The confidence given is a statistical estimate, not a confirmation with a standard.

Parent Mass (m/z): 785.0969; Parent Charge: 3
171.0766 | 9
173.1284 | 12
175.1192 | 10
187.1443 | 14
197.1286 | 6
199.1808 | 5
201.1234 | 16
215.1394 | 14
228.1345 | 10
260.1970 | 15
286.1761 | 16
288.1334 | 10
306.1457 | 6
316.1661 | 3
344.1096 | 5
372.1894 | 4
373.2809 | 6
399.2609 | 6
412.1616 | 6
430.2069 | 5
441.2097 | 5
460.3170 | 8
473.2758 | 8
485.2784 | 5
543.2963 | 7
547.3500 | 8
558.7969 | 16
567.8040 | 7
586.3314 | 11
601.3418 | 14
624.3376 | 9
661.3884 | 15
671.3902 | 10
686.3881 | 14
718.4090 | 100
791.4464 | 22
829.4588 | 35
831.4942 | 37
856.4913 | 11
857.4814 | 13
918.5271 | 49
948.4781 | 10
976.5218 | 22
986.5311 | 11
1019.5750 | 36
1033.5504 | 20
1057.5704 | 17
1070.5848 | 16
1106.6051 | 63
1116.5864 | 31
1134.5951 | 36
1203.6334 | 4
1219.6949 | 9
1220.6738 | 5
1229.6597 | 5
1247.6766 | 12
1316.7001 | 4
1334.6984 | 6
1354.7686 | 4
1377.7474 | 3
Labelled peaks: 260.1970 y2 +LK, 373.2809 y3 +I, 187.1443 y3++, 460.3170 y4 +S, 547.3500 y5 +S, 661.3884 y6 +N, 718.4090 y7 +G, 831.4942 y8 +L, 918.5271 y9 +S, 1019.5750 y10 +T, 1106.6051 y11 +S, 1219.6949 y12 +L, 1377.7474 y14 +GT, 671.3902 b6, 829.4588 b8 +SA, 976.5218 b9 +F, 1033.5504 b10 +G, 1134.5951 b11 +T, 567.8040 b11++, 1247.6766 b12 +L, 624.3376 b12++, 1334.6984 b13 +S, 601.3418 y12-H2O++, 1116.5864 b11-H2O, 558.7969 b11-H2O++, 1229.6597 b12-H2O, 1316.7001 b13-H2O, 173.1284 internal LS-CO, 197.1286 internal TL-H2O, 201.1234 internal LS, 215.1394 internal TL, 228.1345 internal NL, 288.1334 internal SAF-H2O, 306.1457 internal SAF, 316.1661 internal PAF, 372.1894 internal SLGN, 430.2069 internal PAFN, 543.2963 internal PAFNL
Peptide: KPAFNLSAFGTLSTSLGNSSILK (confidence 99%)
Calculated mass: 2352.2689 Da
Mass error: -0.0 ppm
Explained intensity: 76%
From protein: Nuclear pore complex protein Nup153 (Nup153, E9Q3G8)
Residues: 229-251

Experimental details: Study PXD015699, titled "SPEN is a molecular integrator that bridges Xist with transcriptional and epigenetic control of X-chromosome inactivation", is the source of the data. The sample derives from Mus musculus. Sample details: material: nuclear extract; extract: GFP-trap immunoprecipitate. The protease used was trypsin. Tandem mass spectra were obtained on Q Exactive HF-X by means of HCD fragmentation.